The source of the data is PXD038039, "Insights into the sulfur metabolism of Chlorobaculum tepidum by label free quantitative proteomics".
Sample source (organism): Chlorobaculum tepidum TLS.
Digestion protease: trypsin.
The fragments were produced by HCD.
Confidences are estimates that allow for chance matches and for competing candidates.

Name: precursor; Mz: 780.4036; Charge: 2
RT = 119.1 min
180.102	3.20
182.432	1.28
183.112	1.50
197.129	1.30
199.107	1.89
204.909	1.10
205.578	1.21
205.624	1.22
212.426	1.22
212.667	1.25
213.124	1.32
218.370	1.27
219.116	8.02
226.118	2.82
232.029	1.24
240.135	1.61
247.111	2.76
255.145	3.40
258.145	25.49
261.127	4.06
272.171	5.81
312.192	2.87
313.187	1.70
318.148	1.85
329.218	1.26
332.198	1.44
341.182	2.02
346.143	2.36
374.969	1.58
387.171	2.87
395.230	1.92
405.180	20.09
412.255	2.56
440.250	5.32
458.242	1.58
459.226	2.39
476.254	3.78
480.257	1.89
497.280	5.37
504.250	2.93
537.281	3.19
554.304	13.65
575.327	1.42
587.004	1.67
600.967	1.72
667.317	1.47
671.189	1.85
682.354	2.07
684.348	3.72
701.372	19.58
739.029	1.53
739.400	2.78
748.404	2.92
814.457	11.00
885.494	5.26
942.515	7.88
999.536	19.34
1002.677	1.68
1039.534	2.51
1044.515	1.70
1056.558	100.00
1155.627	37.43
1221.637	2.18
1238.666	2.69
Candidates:
  SGLM[Oxidation]VGGGAIFGPQPR (0.99)
Mods: oxidation on M4; Chemical formula: C68H110N20O20S; Calculated monoisotopic mass: 1558.7926 Da; Error: +0.0 ppm; Backbone bonds with an ion: 11 of 15; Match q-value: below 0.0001; Organism: Chlorobaculum tepidum; Neutral mass: 1558.793 Da
Peak identities: 219.116 [internal M[Oxidation]V-CO], 226.118 [internal PQ], 240.135 [b3-H2O], 247.111 [internal M[Oxidation]V], 255.145 [y2-NH3], 258.145 [b3], 261.127 [internal LM[Oxidation]], 272.171 [y2], 318.148 [internal GLM[Oxidation]], 332.198 [internal AIF], 341.182 [b4-CH4SO], 387.171 [b4-H2O], 405.180 [b4], 440.250 [b5-CH4SO], 476.254 [a5], 480.257 [y4-NH3], 497.280 [y4], 504.250 [b5], 537.281 [y5-NH3], 554.304 [y5], 682.354 [b9-CH4SO], 684.348 [y6-NH3], 701.372 [y6], 748.404 [parent-CH4SO^2], 814.457 [y7], 885.494 [y8], 942.515 [y9], 999.536 [y10], 1039.534 [y11-NH3], 1056.558 [y11], 1155.627 [y12], 1238.666 [y13-CH4SO]